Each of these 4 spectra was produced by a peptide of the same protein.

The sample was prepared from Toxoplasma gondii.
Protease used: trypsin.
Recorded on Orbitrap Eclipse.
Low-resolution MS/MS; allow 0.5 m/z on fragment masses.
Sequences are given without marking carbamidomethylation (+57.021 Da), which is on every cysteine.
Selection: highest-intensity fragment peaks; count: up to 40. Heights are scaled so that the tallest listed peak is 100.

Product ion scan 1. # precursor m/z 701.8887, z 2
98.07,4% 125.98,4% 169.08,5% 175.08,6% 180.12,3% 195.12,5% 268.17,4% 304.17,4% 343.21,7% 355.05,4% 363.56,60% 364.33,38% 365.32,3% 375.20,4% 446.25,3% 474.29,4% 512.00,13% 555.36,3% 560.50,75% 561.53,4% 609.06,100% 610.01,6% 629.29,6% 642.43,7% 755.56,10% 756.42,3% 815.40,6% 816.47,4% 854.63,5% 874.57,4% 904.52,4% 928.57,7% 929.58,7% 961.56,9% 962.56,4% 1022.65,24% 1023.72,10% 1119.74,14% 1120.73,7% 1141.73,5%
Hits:
- VSPPPAVLSPDAPR: secure
Peak identities:
m/z 175.08: y1
m/z 343.21: y3
m/z 555.36: y5
m/z 642.43: y6
m/z 755.56: y7
m/z 854.63: y8
m/z 1022.65: y10
m/z 512.00: y10^2+
m/z 1119.74: y11
m/z 560.50: y11^2+
m/z 609.06: y12^2+
m/z 169.08: b2-18
m/z 756.42: y7 isotope
m/z 1023.72: y10 isotope
m/z 1120.73: y11 isotope

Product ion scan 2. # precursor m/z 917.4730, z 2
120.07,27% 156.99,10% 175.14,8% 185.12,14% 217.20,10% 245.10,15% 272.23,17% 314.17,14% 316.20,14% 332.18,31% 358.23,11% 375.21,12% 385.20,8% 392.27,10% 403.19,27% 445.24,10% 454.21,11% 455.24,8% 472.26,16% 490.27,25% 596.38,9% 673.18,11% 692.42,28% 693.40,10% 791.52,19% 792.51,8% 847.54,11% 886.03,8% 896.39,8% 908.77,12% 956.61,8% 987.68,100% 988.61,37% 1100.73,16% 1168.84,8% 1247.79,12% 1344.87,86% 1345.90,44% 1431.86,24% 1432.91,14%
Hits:
- SPFASPFLPVVGQDGSTK: secure
Peak identities:
m/z 392.27: y4
m/z 692.42: y7
m/z 791.52: y8
m/z 987.68: y10
m/z 1100.73: y11
m/z 1247.79: y12
m/z 1344.87: y13
m/z 673.18: y13^2+
m/z 1431.86: y14
m/z 185.12: b2
m/z 332.18: b3
m/z 403.19: b4
m/z 490.27: b5
m/z 847.54: b8
m/z 314.17: b3-18
m/z 385.20: b4-18
m/z 472.26: b5-18
m/z 156.99: a2
m/z 375.21: a4 or y4-17
m/z 908.77: prec-18^2+
m/z 120.07: F immonium
m/z 693.40: y7 isotope
m/z 792.51: y8 isotope
m/z 988.61: y10 isotope
m/z 1345.90: y13 isotope
m/z 1432.91: y14 isotope

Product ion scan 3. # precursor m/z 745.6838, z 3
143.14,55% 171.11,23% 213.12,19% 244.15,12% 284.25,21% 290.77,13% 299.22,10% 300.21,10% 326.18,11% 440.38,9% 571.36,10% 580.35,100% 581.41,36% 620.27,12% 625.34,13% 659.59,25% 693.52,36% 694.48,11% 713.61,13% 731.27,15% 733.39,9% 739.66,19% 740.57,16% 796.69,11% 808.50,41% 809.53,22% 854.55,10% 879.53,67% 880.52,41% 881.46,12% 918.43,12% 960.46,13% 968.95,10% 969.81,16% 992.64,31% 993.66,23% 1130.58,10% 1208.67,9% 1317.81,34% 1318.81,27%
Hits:
- GLQDDDNCPDLLADLPAQHK: secure
Peak identities:
m/z 284.25: y2
m/z 580.35: y5
m/z 290.77: y5^2+
m/z 693.52: y6
m/z 808.50: y7
m/z 879.53: y8
m/z 992.64: y9
m/z 1317.81: y12
m/z 659.59: y12^2+
m/z 739.66: y13^2+
m/z 796.69: y14^2+
m/z 968.95: y17^2+
m/z 171.11: b2
m/z 299.22: b3
m/z 918.43: b8
m/z 1130.58: b10
m/z 143.14: a2
m/z 440.38: y8^2+ or y12^3+
m/z 581.41: y5 isotope
m/z 694.48: y6 isotope
m/z 809.53: y7 isotope
m/z 880.52: y8 isotope
m/z 993.66: y9 isotope
m/z 1318.81: y12 isotope

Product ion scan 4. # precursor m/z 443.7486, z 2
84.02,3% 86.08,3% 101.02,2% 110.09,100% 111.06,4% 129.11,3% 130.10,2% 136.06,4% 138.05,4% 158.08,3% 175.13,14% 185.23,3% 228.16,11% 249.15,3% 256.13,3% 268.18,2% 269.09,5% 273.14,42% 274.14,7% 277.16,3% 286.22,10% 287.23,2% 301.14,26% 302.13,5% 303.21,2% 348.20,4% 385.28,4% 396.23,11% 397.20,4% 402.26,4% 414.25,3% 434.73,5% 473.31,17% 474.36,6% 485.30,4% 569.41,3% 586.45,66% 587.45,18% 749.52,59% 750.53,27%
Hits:
- HYLAVQR: secure
Peak identities:
m/z 175.13: y1
m/z 303.21: y2
m/z 402.26: y3
m/z 473.31: y4
m/z 586.45: y5
m/z 749.52: y6
m/z 301.14: b2
m/z 414.25: b3
m/z 485.30: b4
m/z 158.08: y1-17
m/z 286.22: y2-17
m/z 385.28: y3-17
m/z 569.41: y5-17
m/z 396.23: b3-18
m/z 273.14: a2
m/z 434.73: prec-18^2+
m/z 86.08: L/I immonium
m/z 136.06: Y immonium
m/z 474.36: y4 isotope
m/z 587.45: y5 isotope
m/z 750.53: y6 isotope

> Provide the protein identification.
Uncharacterized protein (TGME49_234250, S8ETW5).